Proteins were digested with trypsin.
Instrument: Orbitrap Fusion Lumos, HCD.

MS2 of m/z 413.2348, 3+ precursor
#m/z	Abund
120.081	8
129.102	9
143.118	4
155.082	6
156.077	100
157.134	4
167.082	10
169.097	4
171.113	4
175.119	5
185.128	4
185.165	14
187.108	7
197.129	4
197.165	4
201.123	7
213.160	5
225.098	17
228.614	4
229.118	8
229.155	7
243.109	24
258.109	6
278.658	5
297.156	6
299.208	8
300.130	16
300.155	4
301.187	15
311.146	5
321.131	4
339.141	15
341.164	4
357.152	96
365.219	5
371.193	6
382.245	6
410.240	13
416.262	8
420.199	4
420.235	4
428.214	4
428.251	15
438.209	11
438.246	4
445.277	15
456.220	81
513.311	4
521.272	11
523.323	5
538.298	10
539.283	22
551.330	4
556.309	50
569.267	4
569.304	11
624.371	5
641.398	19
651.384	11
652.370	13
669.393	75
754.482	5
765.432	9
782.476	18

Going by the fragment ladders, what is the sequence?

Precursor record: m/z 413.2348 | charge 3+ | neutral mass 1236.683 Da.

y ladder from the C-terminus, baseline water + proton = 19.018:
y1 156.077: +137.059 = H
y2 243.109: +87.032 = S
y3 300.130: +57.021 = G
y4 357.152: +57.022 = G
y5 456.220: +99.068 = V
y6 569.304: +113.084 = L/I
Last y ion to MH+: 668.39 = a gap that this step does not resolve

We read the b series from the N-terminus, starting from a proton (1.007):
b? 299.208: +298.201 = a gap that this step does not resolve
b? 428.251: +129.043 = E
b? 556.309: +128.058 = Q
b? 669.393: +113.084 = L/I
b? 782.476: +113.083 = L/I

Combined: <gap 298.201>EQLLVGGSH. These steps give only the mass of each gap. I and L are not distinguished.

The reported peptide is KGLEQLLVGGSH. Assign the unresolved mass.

KGL accounts for the 298.201 gap (calc. 298.200).
Its calculated mass is 1236.683 Da, and the precursor gives 1236.683.

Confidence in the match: 0.99
Labelled peaks:
y1	156.077
y2	243.109
y3	300.130
y4	357.152
y5	456.220
y5++	228.614
y6	569.304
b3	299.208
b4	428.251
b5	556.309
b5++	278.658
b6	669.393
b7	782.476
y2-H2O	225.098
y4-H2O	339.141
y5-H2O	438.209
b2-NH3	169.097
b4-H2O	410.240
b5-H2O	538.298
b5-NH3	539.283
b6-H2O	651.384
b6-NH3	652.370
a6	641.398
a7	754.482
internal GL-CO	143.118
internal GL	171.113
internal LV-CO	185.165
internal LV	213.160
internal EQ	258.109
internal GLE	300.155
internal LEQ	371.193
internal GLEQ	428.214